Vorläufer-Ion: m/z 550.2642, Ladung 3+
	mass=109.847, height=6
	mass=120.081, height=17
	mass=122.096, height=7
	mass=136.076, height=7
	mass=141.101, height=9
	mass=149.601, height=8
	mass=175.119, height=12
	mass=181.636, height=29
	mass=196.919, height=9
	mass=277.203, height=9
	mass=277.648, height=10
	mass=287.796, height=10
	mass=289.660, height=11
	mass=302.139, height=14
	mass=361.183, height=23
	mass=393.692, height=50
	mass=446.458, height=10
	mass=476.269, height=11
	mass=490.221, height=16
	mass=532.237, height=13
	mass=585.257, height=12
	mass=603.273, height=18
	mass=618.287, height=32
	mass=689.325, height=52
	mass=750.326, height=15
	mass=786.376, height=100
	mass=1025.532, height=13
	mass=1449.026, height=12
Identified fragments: 175.119 -> y1 +R; 361.183 -> y3 +GE; 490.221 -> y4 +E; 618.287 -> y5 +Q; 689.325 -> y6 +A; 786.376 -> y7 +P; 393.692 -> y7++; 750.326 -> b7; 532.237 -> b5-H2O; 603.273 -> b6-H2O; 120.081 -> immonium F
Ranked matches:
1. FATETAELPAQEGER (prob. 99%)
Error: -2.0 ppm; Matched intensity: 65%; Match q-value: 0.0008; Residues the ladder does not order: F1-E7, G13-E14

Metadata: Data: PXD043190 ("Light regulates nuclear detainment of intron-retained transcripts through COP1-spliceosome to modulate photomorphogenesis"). The sample comes from Arabidopsis thaliana. The study asks how light and the E3 ligase COP1 control intron retention and nuclear detainment of intron-retained transcripts through the spliceosome during Arabidopsis seedling photomorphogenesis. For this proteomics part, tagged dominant cop1-6 suppressor proteins (DCS1–DCS6) were immunoprecipitated from overexpression lines, and co-purified proteins were identified to define the DCS interactomes and their links to the spliceosome. Digestion was done with trypsin. Measured on Orbitrap Fusion (HCD).